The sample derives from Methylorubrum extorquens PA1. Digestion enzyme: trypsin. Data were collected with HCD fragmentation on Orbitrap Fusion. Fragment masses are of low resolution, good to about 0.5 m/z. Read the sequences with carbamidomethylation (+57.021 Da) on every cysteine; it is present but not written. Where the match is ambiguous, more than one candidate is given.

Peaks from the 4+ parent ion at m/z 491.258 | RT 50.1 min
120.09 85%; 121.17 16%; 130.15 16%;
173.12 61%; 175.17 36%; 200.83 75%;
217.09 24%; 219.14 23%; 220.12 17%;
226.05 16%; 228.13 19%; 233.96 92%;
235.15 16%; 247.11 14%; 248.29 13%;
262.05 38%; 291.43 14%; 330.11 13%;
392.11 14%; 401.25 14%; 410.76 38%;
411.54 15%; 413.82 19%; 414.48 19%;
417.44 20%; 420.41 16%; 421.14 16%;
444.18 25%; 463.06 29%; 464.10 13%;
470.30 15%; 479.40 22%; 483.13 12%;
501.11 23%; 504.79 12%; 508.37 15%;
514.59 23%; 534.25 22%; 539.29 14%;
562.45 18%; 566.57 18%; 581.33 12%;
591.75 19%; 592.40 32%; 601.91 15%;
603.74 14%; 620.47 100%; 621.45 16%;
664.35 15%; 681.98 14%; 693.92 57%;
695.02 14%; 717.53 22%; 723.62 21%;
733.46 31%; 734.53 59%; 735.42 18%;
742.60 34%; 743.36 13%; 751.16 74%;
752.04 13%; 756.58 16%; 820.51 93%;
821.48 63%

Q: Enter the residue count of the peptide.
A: It contains 18 residues.

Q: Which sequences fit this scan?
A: NFSINFGPQHPAAHGVLR
P(correct): 99%

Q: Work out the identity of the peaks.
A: 620.47 -> y12^2+ or b11^2+; 820.51 -> y8; 233.96 -> a2; 120.09 -> Imm-F; 751.16 -> y14^2+; 821.48 -> y8 M+1; 693.92 -> y13^2+; 410.76 -> y8^2+; 262.05 -> b2; 175.17 -> y1; 444.18 -> y4 or b4-18; 479.40 -> y9^2+; 591.75 -> y11^2+; 581.33 -> y5

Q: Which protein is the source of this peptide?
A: NADH-quinone oxidoreductase subunit D (nuoD, A9W1N0), residues 8 to 25.